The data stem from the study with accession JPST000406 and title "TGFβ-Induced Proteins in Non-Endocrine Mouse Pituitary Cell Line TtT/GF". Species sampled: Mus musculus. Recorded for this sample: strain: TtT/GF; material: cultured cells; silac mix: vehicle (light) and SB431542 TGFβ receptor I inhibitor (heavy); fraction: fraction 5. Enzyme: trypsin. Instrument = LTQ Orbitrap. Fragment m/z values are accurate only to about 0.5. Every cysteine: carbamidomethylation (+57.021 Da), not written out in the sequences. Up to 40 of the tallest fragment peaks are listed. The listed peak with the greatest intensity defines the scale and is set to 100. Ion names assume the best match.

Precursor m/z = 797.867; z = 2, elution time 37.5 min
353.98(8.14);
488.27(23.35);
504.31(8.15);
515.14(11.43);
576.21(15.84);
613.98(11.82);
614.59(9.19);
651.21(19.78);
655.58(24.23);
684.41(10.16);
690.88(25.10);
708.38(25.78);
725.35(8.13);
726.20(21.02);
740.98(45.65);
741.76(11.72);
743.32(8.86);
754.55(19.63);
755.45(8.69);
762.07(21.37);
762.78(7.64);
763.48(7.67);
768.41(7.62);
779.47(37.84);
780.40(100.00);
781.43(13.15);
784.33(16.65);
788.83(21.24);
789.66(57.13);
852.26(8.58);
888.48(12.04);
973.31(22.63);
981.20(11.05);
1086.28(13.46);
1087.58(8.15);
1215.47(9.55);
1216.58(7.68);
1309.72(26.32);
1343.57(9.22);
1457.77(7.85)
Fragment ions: y4 at 515.14; y5 at 613.98; y6 at 743.32; y8 at 973.31; y9 at 1086.28; y10 at 1215.47; y11 at 1343.57; b7 at 852.26; b8 at 981.20; y6-NH3 at 726.20; p-H2O 2+ at 788.83; p-NH3 2+ at 789.66; y10 isotope at 1216.58
Proposed peptides: {"HNQELTEEVCSSR(+6.02)": 0.99}
Modifications: a heavy SILAC label on R13
Molecular formula: C56[13C]6H101N21O26S
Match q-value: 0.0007
Species: Mus musculus
Precursor neutral mass: 1593.719 Da